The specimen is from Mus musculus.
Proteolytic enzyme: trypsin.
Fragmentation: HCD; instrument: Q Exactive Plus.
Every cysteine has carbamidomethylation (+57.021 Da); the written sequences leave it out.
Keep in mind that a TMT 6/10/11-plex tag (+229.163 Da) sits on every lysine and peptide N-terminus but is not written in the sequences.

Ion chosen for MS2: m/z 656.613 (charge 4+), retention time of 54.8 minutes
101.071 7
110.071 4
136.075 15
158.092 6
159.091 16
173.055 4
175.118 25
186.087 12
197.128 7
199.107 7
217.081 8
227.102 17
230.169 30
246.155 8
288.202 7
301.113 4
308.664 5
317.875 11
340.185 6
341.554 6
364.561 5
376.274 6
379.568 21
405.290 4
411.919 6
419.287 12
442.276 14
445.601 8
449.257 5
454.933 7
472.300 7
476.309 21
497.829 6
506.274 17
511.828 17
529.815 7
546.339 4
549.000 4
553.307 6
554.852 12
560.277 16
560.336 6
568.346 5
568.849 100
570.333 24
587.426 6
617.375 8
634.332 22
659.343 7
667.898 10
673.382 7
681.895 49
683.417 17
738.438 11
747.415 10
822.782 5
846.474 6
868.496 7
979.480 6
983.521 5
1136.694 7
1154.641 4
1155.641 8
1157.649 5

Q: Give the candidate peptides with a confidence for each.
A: KIHNANPELTDGQIQAM[+15.9949]LR
Reliability: 0.99

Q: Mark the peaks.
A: 175.118 is y_1, 288.202 is y_2, 506.274 is y_4, 634.332 is y_5, 747.415 is y_6, 587.426 is b_1, 419.287 is b_3++, 476.309 is b_4++, 317.875 is b_4+++, 511.828 is b_5++, 341.554 is b_5+++, 1136.694 is b_6, 568.849 is b_6++, 379.568 is b_6+++, 617.375 is b_7++, 411.919 is b_7+++, 681.895 is b_8++, 454.933 is b_8+++, 738.438 is b_9++, 846.474 is b_11++, 158.092 is y_1-NH3, 442.276 is y_4-CH4SO, 570.333 is y_5-CH4SO, 683.417 is y_6-CH4SO, 868.496 is y_8-CH4SO, 983.521 is y_9-CH4SO, 560.336 is b_6-NH3++, 673.382 is b_8-NH3++, 173.055 is int(DG), 186.087 is int(NA), 199.107 is int(PE-CO), 217.081 is int(TD), 227.102 is int(PE), 301.113 is int(DGQ), 340.185 is int(PEL), 101.071 is immonium Q, 110.071 is immonium H, 230.169 is cleaved tag

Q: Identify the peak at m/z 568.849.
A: The ion observed at m/z 568.849 is b_6++. It represents the first 6 residues (KIHNAN), charge 2+.

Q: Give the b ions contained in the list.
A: b1, b3, b4, b5, b6, b7, b8, b9 and b11.

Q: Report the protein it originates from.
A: Acetyl-CoA carboxylase 1 (Acaca, Q5SWU9), residues 2230 to 2248.